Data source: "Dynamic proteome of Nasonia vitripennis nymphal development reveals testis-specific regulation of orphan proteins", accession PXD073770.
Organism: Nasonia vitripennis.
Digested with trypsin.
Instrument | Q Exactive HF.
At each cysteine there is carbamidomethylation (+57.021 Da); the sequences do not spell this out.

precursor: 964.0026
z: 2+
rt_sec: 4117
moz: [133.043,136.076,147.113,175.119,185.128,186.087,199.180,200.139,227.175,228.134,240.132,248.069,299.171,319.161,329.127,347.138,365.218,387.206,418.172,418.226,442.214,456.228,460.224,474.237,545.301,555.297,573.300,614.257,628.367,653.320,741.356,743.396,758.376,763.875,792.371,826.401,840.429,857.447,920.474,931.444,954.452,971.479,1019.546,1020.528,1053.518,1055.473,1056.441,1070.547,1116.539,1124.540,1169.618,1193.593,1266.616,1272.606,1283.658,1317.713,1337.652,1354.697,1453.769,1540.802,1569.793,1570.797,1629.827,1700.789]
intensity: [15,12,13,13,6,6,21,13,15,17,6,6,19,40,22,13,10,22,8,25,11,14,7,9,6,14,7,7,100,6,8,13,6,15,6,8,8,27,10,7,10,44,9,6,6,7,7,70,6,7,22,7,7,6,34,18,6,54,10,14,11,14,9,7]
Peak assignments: y1+ +K = 147.113, y3+ +GD = 319.161, y4+ +V = 418.226, y6+ +PI = 628.367, y7+ +D = 743.396, y9+ +NN = 971.479, y11+ +VV = 1169.618, y12+ +N = 1283.658, y13+ +A = 1354.697, y14+ +V = 1453.769, y15+ +S = 1540.802, b2+ +LI = 227.175, b3+ +C = 387.206, b4+ +S = 474.237, b5+ +V = 573.300, b8+ +ANV = 857.447, y9-NH3+ = 954.452, y10-NH3+ = 1053.518, b4-H2O+ = 456.228, b5-H2O+ = 555.297, b7-NH3+ = 741.356, b8-NH3+ = 840.429, a2+ = 199.180, internal-AN = 186.087, internal-CS = 248.069, internal-CSV-H2O = 329.127, internal-CSV = 347.138, internal-ICSV = 460.224, imm. C(cam) = 133.043
Match: LICSVANVVNNDPIVGDK (secure, 99%)
Mass error: +1.3 ppm
Explained intensity: 61%
Bonds covered: 13 of 17
Protein match: Alpha-1,4 glucan phosphorylase (100117812, A0A7M7H8P1)
Taxon: Nasonia vitripennis
Precursor neutral mass: 1925.991 Da